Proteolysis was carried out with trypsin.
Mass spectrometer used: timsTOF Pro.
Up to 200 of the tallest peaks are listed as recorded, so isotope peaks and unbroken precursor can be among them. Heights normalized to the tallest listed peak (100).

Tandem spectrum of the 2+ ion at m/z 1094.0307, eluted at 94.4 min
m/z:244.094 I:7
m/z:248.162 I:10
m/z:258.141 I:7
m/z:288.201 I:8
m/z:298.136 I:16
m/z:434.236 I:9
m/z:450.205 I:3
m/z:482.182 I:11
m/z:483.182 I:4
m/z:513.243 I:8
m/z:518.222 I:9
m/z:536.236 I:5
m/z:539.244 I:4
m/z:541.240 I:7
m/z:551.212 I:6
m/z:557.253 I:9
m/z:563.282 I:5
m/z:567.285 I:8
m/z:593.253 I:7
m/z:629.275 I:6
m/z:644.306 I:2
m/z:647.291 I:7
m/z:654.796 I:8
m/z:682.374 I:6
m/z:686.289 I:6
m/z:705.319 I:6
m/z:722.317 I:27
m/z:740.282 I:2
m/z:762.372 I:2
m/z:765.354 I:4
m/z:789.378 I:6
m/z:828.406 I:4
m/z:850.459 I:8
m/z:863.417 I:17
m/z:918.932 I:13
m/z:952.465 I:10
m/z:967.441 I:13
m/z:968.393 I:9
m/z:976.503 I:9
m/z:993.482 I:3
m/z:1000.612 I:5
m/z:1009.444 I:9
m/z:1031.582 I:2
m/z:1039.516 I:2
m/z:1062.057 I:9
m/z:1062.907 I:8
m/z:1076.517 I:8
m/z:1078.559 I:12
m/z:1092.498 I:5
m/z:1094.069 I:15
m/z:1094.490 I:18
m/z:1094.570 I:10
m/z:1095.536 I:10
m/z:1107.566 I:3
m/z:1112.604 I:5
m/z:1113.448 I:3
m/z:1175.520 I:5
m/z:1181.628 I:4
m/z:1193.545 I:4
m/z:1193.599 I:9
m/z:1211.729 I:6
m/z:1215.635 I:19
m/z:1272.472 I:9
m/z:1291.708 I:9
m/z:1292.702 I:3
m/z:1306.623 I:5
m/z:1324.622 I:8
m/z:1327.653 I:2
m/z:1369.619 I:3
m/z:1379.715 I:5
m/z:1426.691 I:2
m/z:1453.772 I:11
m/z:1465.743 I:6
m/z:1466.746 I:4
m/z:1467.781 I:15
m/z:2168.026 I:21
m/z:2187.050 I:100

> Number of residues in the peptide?
19 residues long.

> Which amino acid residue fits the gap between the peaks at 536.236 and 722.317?
A residue mass of 186.079, that of tryptophan (W), matches the observed gap of 186.081.

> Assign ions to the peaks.
ion	m/z
precursor	2187.050
b6	722.317
y7	863.417
y2	248.162
y11	1291.708
b5-18	518.222
y3	434.236
y8	976.503
b12	1324.622
a3	258.141
y13	1465.743
b5	536.236
y4	563.282
b12-18	1306.623
y13 M+1	1466.746
b11-18	1193.545
y11 M+1	1292.702
y6	762.372

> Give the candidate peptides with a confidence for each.
DGLYSWSSTLTLTAQEWTK
P(correct): 99%

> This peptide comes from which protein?
Ig-like domain-containing protein (GSONMT00063097001, A0A060WXT1, Oncorhynchus mykiss), residues 137 to 155; the same sequence is also encoded elsewhere (other genes: 15).

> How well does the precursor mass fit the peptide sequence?
Theoretical m/z 1094.0339; mass error -2.9 ppm.

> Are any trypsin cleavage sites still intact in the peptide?
None present.